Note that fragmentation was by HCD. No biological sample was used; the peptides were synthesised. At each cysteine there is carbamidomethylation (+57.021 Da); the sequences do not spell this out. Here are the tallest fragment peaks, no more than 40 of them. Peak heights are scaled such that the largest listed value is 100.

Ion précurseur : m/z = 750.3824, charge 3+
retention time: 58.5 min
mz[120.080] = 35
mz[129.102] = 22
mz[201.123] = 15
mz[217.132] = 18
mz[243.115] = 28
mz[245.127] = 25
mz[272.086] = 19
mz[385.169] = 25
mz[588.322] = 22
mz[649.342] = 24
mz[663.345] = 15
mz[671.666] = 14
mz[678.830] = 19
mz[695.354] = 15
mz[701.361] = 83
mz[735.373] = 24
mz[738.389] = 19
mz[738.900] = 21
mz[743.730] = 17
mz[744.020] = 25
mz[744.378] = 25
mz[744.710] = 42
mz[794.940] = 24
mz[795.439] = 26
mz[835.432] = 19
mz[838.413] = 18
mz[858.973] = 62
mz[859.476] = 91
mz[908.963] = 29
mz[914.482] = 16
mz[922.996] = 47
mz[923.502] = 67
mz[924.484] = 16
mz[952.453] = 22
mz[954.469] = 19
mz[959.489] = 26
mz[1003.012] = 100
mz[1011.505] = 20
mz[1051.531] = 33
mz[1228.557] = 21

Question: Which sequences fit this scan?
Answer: FPSTFSILKEFNSYGLWGR
Assignment confidence: 0.99

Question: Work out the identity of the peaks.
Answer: 1003.012 is y17++; 701.361 is y18+++; 744.710 is precursor-NH3+++; 120.080 is imm. F; 1051.531 is y18++; 908.963 is y15++; 959.489 is y16++; 744.378 is precursor-H2O+++; 245.127 is b2; 649.342 is b11++; 735.373 is y12++; 588.322 is y5; 952.453 is y8; 1228.557 is y10; 678.830 is y11++; 835.432 is y14++; 838.413 is y7; 217.132 is a2; 201.123 is SI internal